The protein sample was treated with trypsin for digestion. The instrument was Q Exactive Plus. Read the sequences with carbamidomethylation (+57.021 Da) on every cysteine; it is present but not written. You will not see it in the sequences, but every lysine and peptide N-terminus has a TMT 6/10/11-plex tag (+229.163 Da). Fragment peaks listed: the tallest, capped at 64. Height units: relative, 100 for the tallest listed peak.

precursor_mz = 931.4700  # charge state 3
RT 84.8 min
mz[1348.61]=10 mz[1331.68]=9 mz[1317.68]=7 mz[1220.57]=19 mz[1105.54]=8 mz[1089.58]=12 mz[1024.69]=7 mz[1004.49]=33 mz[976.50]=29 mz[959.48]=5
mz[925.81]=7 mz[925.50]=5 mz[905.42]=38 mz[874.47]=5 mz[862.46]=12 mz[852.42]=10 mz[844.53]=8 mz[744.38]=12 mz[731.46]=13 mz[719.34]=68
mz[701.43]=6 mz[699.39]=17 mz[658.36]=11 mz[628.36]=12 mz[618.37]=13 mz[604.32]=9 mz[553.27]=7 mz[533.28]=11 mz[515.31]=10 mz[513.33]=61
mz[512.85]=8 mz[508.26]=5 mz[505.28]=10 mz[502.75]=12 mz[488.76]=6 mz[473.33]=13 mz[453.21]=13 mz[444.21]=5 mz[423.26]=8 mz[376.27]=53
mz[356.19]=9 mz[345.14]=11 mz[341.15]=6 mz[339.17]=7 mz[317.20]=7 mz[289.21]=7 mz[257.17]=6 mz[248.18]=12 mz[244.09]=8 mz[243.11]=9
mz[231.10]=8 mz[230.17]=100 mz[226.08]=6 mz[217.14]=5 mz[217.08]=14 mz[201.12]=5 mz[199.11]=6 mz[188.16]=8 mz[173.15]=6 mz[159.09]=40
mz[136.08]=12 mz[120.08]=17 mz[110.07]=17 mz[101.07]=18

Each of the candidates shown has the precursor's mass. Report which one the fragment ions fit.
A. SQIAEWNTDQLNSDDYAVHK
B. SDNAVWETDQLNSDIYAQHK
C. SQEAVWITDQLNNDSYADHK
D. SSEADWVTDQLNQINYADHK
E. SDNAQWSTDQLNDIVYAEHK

Option D, SSEADWVTDQLNQINYADHK. Match counts for b and y ions: 4 for A, 4 for B, 7 for C, 19 for D and 5 for E.

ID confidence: 99%
Matched peaks: {"imm. Q": 101.07, "imm. H": 110.07, "imm. Y": 136.08, "imm. W": 159.09, "VT internal": 201.12, "SE internal": 217.08, "cleaved tag": 230.17, "NQ internal": 243.11, "DQ internal": 244.09, "y2++": 257.17, "a1": 289.21, "b1": 317.20, "TDQ internal": 345.14, "QLN internal": 356.19, "y1": 376.27, "y6++": 488.76, "a3": 505.28, "y2": 513.33, "b3": 533.28, "b4": 604.32, "y3": 628.36, "y4": 699.39, "b5": 719.34, "y5": 862.46, "b6": 905.42, "y6-NH3": 959.48, "y6": 976.50, "b7": 1004.49, "y7": 1089.58, "b8": 1105.54, "b9": 1220.57, "y9": 1331.68, "b10": 1348.61}